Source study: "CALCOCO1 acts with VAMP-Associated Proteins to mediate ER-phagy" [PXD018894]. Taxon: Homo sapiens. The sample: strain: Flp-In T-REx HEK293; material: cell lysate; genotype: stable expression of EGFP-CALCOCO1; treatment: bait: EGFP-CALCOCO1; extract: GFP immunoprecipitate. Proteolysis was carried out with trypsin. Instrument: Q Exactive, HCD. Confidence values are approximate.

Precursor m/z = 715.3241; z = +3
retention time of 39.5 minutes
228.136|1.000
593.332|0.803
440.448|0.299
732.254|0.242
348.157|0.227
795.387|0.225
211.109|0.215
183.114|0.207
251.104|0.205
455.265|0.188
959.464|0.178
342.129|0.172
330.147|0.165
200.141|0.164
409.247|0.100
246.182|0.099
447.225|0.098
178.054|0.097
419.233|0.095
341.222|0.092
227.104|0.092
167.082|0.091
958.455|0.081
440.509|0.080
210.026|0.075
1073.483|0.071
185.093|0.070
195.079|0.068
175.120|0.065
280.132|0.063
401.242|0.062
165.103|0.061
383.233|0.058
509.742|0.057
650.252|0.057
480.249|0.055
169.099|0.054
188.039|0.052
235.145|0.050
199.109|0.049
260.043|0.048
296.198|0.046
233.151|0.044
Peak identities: y2 = 246.182, y3 = 409.247, y5 = 593.332, y7 = 795.387, y8 = 958.455, y9 = 1073.483, b2 = 228.136, b3 = 341.222, b4 = 455.265, b2-NH3 = 211.109, a2 = 200.141, int. PS-H2O = 167.082, int. PS = 185.093, int. PE-CO = 199.109, int. PE = 227.104, int. YS = 251.104, int. PSY-H2O = 330.147, int. PED = 342.129, int. PSY = 348.157, int. PSYV = 447.225
First choice: LNINPEDGM(+15.99)ADYSDPSYVK, probability 99%
Calculated monoisotopic mass: 2142.9416 Da | Backbone bonds with an ion: 9 of 18 | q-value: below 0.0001 | From protein: Cell division cycle 5-like protein (CDC5L, Q99459) | Protein positions: 448-466 | Protein's organism: Homo sapiens | Residues whose order the peaks leave open: L1-N2, P5-A10, S13-D14, P15-S16, V18-K19